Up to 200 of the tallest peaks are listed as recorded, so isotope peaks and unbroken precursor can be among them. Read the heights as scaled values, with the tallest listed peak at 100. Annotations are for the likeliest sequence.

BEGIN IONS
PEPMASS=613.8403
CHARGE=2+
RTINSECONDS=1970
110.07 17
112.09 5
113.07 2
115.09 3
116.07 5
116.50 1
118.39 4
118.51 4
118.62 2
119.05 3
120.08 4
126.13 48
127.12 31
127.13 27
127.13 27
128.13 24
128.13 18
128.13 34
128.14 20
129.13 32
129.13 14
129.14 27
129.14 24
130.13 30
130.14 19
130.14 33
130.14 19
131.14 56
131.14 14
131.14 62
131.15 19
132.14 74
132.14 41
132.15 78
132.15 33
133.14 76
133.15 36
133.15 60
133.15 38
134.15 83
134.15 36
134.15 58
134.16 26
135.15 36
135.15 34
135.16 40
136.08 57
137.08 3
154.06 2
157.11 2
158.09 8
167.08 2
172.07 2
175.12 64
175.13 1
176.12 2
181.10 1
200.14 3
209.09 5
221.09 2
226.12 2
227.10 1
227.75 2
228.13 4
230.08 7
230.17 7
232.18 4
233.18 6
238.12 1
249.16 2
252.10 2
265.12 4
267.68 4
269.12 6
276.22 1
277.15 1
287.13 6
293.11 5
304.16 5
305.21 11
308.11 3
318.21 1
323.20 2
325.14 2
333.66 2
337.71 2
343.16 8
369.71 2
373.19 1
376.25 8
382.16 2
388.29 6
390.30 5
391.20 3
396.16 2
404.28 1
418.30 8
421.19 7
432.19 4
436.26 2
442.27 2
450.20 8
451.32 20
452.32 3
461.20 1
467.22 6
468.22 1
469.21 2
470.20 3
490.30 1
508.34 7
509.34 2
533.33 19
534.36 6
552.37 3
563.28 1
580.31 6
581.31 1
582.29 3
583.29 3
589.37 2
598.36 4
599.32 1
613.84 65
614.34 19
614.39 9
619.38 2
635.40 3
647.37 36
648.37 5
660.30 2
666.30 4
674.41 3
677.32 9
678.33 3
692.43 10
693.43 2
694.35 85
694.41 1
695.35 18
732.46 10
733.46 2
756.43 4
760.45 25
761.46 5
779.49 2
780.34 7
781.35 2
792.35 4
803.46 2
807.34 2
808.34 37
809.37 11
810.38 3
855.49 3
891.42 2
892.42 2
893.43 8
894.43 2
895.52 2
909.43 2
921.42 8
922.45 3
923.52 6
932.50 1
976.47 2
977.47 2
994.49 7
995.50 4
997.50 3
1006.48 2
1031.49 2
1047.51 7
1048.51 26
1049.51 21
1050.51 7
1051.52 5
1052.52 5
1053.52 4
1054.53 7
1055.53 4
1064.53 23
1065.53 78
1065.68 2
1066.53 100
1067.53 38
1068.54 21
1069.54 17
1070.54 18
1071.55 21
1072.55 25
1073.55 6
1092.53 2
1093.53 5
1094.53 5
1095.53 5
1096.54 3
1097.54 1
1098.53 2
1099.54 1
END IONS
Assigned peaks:
ion	m/z
immonium R-17	112.09
tag reporter	126.13
tag reporter	127.12
tag reporter	127.13
tag reporter	127.13
tag reporter	128.13
tag reporter	128.13
tag reporter	128.13
tag reporter	128.14
tag reporter	129.13
tag reporter	129.13
tag reporter	129.14
tag reporter	129.14
tag reporter	130.13
tag reporter	130.14
tag reporter	130.14
tag reporter	130.14
tag reporter	131.14
tag reporter	131.14
tag reporter	131.14
tag reporter	131.15
tag reporter	132.14
tag reporter	132.14
tag reporter	132.15
tag reporter	132.15
tag reporter	133.14
tag reporter	133.15
tag reporter	133.15
tag reporter	133.15
tag reporter	134.15
tag reporter	134.15
tag reporter	134.15
tag reporter	134.16
tag reporter	135.15
tag reporter	135.15
tag reporter	135.16
immonium Y	136.08
immonium Y isotope	137.08
y1-18	157.11
y1-17	158.09
y1	175.12
y1 isotope	176.12
y2-17	287.13
y2	304.16
whole tag	305.21
int. DNL	343.16
a1	390.30
int. NLY	391.20
b1	418.30
y3-17	450.20
y3	467.22
y3 isotope	468.22
b2	533.33
y4-17	563.28
y4	580.31
y4 isotope	581.31
prec^2	613.84
prec^2 isotope	614.34
a3	619.38
b3	647.37
b3 isotope	648.37
y5-17	677.32
y5-17 isotope	678.33
y5	694.35
y5 isotope	695.35
a4	732.46
a4 isotope	733.46
b4	760.45
b4 isotope	761.46
y6-17	792.35
a5	895.52
b5	923.52
Peptide call: (+304.21)-IDNLYER (99%)
PTMs: a TMTpro tag on the N-terminus; Elemental formula: C48[13C]7H88N12[15N]2O17; Mass error: +2.7 ppm; Share of listed intensity explained: 69%; Protein: SLIT-ROBO Rho GTPase-activating protein 1 (SRGAP1, Q7Z6B7); Position in protein: 606-612; Species: Homo sapiens; Neutral mass: 1225.666 Da

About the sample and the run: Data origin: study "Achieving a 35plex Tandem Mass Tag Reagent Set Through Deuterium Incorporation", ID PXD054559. The origin of the sample is Homo sapiens. Sample details: material: cells. The protease here was trypsin. Method used for fragmentation: HCD.